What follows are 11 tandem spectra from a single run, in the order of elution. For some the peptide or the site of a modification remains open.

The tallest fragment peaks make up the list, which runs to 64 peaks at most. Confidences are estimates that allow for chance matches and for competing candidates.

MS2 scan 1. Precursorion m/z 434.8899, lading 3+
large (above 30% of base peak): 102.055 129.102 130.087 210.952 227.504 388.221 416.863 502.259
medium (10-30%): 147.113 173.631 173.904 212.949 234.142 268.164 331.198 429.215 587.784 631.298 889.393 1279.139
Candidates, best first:
1. KE[Methyl]KEE[Methyl]ENGPSK - 0.20
2. KEKE[Methyl]E[Methyl]ENGPSK - 0.20
3. KE[Methyl]KE[Methyl]EENGPSK - 0.20
4. KE[Methyl]K[Methyl]EEENGPSK - 0.10
5. something unlisted - 0.30
The site of the modification is ambiguous.
Assignments under the best match: 102.055 -> Imm-E; 129.102 -> y1-H2O; 130.087 -> y1-NH3; 147.113 -> y1; 234.142 -> y2; 331.198 -> y3; 388.221 -> y4; 429.215 -> parent-NH3^3; 502.259 -> y5; 587.784 -> y10^2; 631.298 -> y6

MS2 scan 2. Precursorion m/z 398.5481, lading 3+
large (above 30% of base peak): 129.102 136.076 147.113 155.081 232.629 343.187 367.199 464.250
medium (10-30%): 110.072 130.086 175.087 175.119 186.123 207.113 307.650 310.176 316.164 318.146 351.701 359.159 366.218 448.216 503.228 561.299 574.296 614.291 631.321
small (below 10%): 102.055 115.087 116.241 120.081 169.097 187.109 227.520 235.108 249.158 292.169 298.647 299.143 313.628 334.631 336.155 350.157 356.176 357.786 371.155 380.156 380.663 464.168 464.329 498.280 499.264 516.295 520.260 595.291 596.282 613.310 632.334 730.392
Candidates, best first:
1. KGKW[Oxidation]DVPGYK - 0.70
2. something unlisted - 0.30
Assignments: 129.102 -> y1-H2O; 130.086 -> y1-NH3; 136.076 -> Imm-Y; 147.113 -> y1; 155.081 -> int. PG; 169.097 -> b2-NH3; 186.123 -> b2; 232.629 -> y4^2; 292.169 -> y2-H2O; 307.650 -> b5-NH3^2; 310.176 -> y2; 316.164 -> b5^2; 318.146 -> int. PGY; 367.199 -> y3; 464.250 -> y4; 498.280 -> b4-H2O; 499.264 -> b4-NH3; 503.228 -> int. GKW[Oxidation]D; 516.295 -> b4; 613.310 -> b5-H2O; 614.291 -> b5-NH3; 631.321 -> b5; 730.392 -> b6

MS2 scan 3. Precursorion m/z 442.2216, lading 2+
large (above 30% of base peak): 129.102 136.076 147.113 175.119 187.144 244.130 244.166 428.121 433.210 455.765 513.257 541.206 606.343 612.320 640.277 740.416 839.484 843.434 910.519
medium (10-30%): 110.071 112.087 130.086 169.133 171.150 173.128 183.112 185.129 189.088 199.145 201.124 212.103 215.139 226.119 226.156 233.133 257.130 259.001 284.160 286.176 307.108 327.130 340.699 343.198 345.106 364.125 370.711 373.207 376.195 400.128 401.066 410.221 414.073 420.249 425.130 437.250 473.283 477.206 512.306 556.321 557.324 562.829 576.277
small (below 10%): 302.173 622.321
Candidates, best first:
1. [Formyl]-M[Oxidation]DHLVPK - 0.65
2. something unlisted - 0.35
Assignments: 110.071 -> Imm-H; 129.102 -> y1-H2O; 130.086 -> y1-NH3; 147.113 -> y1; 226.156 -> y2-H2O; 244.166 -> y2; 364.125 -> b3-CH4SO; 400.128 -> a3; 410.221 -> parent-CH4SO^2; 428.121 -> b3; 433.210 -> parent-H2O^2; 477.206 -> b4-CH4SO; 541.206 -> b4; 576.277 -> b5-CH4SO; 640.277 -> b5

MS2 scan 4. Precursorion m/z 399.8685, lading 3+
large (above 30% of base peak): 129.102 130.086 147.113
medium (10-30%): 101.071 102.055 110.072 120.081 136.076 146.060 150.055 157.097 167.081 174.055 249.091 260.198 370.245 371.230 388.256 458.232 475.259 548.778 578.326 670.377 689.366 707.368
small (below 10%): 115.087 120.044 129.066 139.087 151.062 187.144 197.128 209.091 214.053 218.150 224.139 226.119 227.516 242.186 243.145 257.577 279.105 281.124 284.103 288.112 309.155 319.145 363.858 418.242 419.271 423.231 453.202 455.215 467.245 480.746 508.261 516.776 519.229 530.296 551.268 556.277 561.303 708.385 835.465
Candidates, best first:
1. TM[Oxidation]NKEW[Trp->Kynurenin]QLK - 0.90
Assignments: 101.071 -> Imm-Q; 102.055 -> Imm-E; 129.102 -> y1-H2O; 130.086 -> y1-NH3; 147.113 -> y1; 242.186 -> y2-H2O; 249.091 -> b2; 260.198 -> y2; 370.245 -> y3-H2O; 371.230 -> y3-NH3; 388.256 -> y3; 418.242 -> y6^2; 475.259 -> y7^2; 516.776 -> y8-CH4SO^2; 548.778 -> y8^2; 561.303 -> y4-NH3; 578.326 -> y4; 689.366 -> y5-H2O; 707.368 -> y5; 835.465 -> y6

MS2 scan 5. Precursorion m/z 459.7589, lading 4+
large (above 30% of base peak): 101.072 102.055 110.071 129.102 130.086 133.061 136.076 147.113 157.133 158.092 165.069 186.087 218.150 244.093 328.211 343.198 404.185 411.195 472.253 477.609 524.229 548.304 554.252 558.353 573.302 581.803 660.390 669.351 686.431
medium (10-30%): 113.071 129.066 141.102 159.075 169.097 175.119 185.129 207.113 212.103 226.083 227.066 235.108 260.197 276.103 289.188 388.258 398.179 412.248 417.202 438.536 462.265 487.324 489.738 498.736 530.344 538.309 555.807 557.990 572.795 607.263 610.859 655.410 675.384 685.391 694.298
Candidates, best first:
1. [Carbamidomethyl]-MQLQVTTKGHPAVVAAK - 0.20
2. MQLQVTTK[Carbamidomethyl]GHPAVVAAK - 0.10
3. something unlisted - 0.70
The site of the modification is ambiguous.
Assignments under the best match: 101.072 -> Imm-Q; 110.071 -> Imm-H; 129.102 -> y1-H2O; 130.086 -> y1-NH3; 147.113 -> y1; 218.150 -> y2; 289.188 -> y3; 328.211 -> y7^2; 388.258 -> y4; 487.324 -> y5; 655.410 -> y7

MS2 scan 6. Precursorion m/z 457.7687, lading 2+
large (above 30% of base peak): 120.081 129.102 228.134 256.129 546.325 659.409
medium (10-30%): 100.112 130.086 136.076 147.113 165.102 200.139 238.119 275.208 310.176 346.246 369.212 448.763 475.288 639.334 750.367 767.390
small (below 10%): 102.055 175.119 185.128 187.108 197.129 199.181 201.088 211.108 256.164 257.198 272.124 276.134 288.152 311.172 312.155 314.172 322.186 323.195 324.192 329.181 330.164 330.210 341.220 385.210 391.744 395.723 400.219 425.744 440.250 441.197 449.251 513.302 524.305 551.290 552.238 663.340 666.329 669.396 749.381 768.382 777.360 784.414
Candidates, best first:
1. [Formyl]-NLLAEAKK - 0.85
2. something unlisted - 0.15
Assignments: 102.055 -> Imm-E; 129.102 -> y1-H2O; 130.086 -> y1-NH3; 147.113 -> y1; 185.128 -> int. LA; 200.139 -> int. AK; 201.088 -> int. AE; 228.134 -> a2; 238.119 -> b2-H2O; 256.129 -> b2; 257.198 -> y2-H2O; 272.124 -> int. AEA; 275.208 -> y2; 311.172 -> int. EAK-H2O; 314.172 -> int. LAE; 329.181 -> int. EAK; 330.210 -> y6^2; 341.220 -> a3; 346.246 -> y3; 369.212 -> b3; 385.210 -> int. LAEA; 400.219 -> int. AEAK; 440.250 -> b4; 448.763 -> parent-H2O^2; 449.251 -> parent-NH3^2; 475.288 -> y4; 546.325 -> y5; 659.409 -> y6

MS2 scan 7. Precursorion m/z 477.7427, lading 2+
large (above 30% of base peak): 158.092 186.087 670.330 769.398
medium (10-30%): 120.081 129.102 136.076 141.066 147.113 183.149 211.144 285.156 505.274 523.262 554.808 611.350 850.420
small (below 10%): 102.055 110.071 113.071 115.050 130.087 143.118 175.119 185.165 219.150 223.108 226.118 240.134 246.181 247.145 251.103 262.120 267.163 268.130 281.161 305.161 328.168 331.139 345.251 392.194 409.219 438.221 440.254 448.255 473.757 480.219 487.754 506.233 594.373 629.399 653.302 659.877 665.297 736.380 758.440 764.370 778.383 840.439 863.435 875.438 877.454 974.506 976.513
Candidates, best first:
1. NAVFNSFR - 0.99
Assignments: 120.081 -> Imm-F; 158.092 -> a2; 175.119 -> y1; 186.087 -> b2; 219.150 -> int. VF-CO; 247.145 -> int. VF; 262.120 -> int. FN; 268.130 -> b3-NH3; 285.156 -> b3; 305.161 -> y2-NH3; 392.194 -> y3-NH3; 409.219 -> y3; 506.233 -> y4-NH3; 523.262 -> y4; 653.302 -> y5-NH3; 670.330 -> y5; 769.398 -> y6; 840.439 -> y7

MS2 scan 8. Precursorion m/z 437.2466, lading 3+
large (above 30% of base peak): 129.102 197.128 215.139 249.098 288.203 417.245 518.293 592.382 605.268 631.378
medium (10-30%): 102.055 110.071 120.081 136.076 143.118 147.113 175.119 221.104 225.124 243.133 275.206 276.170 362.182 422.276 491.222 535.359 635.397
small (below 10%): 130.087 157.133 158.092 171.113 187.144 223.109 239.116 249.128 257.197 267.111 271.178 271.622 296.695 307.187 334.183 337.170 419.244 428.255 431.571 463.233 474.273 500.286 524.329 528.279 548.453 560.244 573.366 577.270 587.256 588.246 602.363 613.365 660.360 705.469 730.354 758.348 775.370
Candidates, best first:
1. [Glu->pyro-Glu]-EHLENLGIFKK - 0.40
2. something unlisted - 0.60
Assignments: 102.055 -> Imm-E; 110.071 -> Imm-H; 120.081 -> Imm-F; 129.102 -> y1-H2O; 130.087 -> y1-NH3; 147.113 -> y1; 221.104 -> a2; 249.098 -> b2; 257.197 -> y2-H2O; 275.206 -> y2; 296.695 -> y5^2; 334.183 -> a3; 362.182 -> b3; 422.276 -> y3; 431.571 -> parent-NH3^3; 463.233 -> a4; 491.222 -> b4; 535.359 -> y4; 577.270 -> a5; 587.256 -> b5-H2O; 588.246 -> b5-NH3; 592.382 -> y5; 605.268 -> b5; 705.469 -> y6; 758.348 -> b7-NH3; 775.370 -> b7

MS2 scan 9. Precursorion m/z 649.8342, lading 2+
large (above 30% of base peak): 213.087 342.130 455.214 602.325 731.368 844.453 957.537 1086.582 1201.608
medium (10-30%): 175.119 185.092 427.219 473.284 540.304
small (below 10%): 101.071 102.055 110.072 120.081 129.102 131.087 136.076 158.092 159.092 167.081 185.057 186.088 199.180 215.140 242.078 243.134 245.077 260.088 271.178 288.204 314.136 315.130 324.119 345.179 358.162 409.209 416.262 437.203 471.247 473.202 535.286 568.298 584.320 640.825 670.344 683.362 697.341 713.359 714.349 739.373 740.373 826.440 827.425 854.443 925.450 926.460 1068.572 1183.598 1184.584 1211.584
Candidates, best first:
1. PDELLEEGQLR - 0.99
Assignments: 101.071 -> Imm-Q; 102.055 -> Imm-E; 158.092 -> y1-NH3; 175.119 -> y1; 185.092 -> a2; 186.088 -> int. GQ; 213.087 -> b2; 215.140 -> int. EL-CO; 243.134 -> int. EL; 245.077 -> int. DE; 271.178 -> y2-NH3; 288.204 -> y2; 314.136 -> a3; 315.130 -> int. EGQ; 324.119 -> b3-H2O; 342.130 -> b3; 358.162 -> int. DEL; 416.262 -> y3; 427.219 -> a4; 437.203 -> b4-H2O; 455.214 -> b4; 471.247 -> int. DELL; 473.284 -> y4; 535.286 -> y9-NH3^2; 540.304 -> a5; 568.298 -> b5; 584.320 -> y5-H2O; 602.325 -> y5; 640.825 -> parent-H2O^2; 697.341 -> b6; 713.359 -> y6-H2O; 714.349 -> y6-NH3; 731.368 -> y6; 826.440 -> y7-H2O; 827.425 -> y7-NH3; 844.453 -> y7; 957.537 -> y8; 1068.572 -> y9-H2O; 1086.582 -> y9; 1183.598 -> y10-H2O; 1184.584 -> y10-NH3; 1201.608 -> y10

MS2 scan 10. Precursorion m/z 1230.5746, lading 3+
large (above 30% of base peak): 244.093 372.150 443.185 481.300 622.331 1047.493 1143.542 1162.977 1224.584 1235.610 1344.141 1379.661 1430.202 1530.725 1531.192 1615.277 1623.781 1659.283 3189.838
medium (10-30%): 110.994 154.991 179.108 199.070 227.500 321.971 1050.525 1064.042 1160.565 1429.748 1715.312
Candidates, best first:
1. DQQAGESN[Deamidated]TATDTGVIHKSDEETLIYFDNVYAR as its M+1 isotope - 0.85
2. something unlisted - 0.15
Assignments: 244.093 -> b2; 372.150 -> b3; 443.185 -> b4; 622.331 -> y5; 1047.493 -> y8; 1050.525 -> y17^2; 1143.542 -> y9-NH3; 1160.565 -> y9; 1235.610 -> y21^2; 1530.725 -> y27^2; 1623.781 -> y29^2; 1659.283 -> y30^2

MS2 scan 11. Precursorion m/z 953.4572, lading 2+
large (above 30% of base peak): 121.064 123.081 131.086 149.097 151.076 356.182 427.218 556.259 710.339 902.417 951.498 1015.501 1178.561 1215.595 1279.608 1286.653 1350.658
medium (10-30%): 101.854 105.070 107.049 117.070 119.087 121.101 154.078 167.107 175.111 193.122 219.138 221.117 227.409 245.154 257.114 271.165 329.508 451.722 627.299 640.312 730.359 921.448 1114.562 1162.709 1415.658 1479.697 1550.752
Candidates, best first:
1. [Formyl]-DIVAEATYLGDHTM[Oxidation]AVR - 0.85
2. something unlisted - 0.15
Assignments: 257.114 -> b2; 356.182 -> b3; 427.218 -> b4; 556.259 -> b5; 627.299 -> b6; 640.312 -> y11^2; 710.339 -> b7-H2O; 730.359 -> y6; 902.417 -> y8; 951.498 -> y9-CH4SO; 1015.501 -> y9; 1114.562 -> y10-CH4SO; 1178.561 -> y10; 1279.608 -> y11; 1286.653 -> y12-CH4SO; 1350.658 -> y12; 1479.697 -> y13; 1550.752 -> y14

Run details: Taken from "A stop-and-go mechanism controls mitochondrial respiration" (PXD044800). The sample material stems from Saccharomyces cerevisiae. Mitochondria solubilised in digitonin for blue-native PAGE slices, or in Laemmli buffer for SDS-PAGE sections; in-gel tryptic digestion; nano-LC C18 reversed phase; Orbitrap Exploris 480, positive mode, data-dependent HCD MS/MS, label-free. Sample conditions: material: mitochondria. Protein cleavage by trypsin. Spectra were acquired on Orbitrap Exploris 480.